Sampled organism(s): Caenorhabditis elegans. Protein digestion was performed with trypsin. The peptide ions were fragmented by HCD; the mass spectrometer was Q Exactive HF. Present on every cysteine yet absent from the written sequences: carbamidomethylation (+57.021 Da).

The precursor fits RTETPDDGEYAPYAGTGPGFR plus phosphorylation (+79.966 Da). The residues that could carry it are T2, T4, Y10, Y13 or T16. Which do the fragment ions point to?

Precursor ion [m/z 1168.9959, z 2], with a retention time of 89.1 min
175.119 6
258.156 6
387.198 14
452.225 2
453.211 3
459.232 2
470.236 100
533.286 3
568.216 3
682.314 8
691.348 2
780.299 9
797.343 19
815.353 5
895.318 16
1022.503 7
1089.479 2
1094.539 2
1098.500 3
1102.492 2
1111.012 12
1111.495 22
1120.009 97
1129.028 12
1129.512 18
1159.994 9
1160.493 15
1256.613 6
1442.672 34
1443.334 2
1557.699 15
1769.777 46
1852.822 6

Agreement with b2 at 258.156 and b3 at 387.198 is found for T4 but not for T2. With the modification on T4 there is a fit to b7 at 895.318, y14 at 1442.672 and y17 at 1769.777; with it on Y10 there is not. Ion evidence (b7 at 895.318, y14 at 1442.672 and y17 at 1769.777) fits T4, not Y13. Localized to T4: RTET(ph)PDDGEYAPYAGTGPGFR.

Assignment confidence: almost certain, 99%
Fragment annotation:
ion	m/z
y1	175.119
b2	258.156
b3	387.198
y4-NH3	459.232
b4-H3PO4	470.236
y5	533.286
b4	568.216
b6-H3PO4	682.314
y7	691.348
b6	780.299
b7-H3PO4	797.343
b7	895.318
y10	1022.503
prec-H3PO4++	1120.009
prec-H2O++	1159.994
prec-NH3++	1160.493
y12	1256.613
y14	1442.672
y15	1557.699
y17	1769.777
y18-H3PO4	1852.822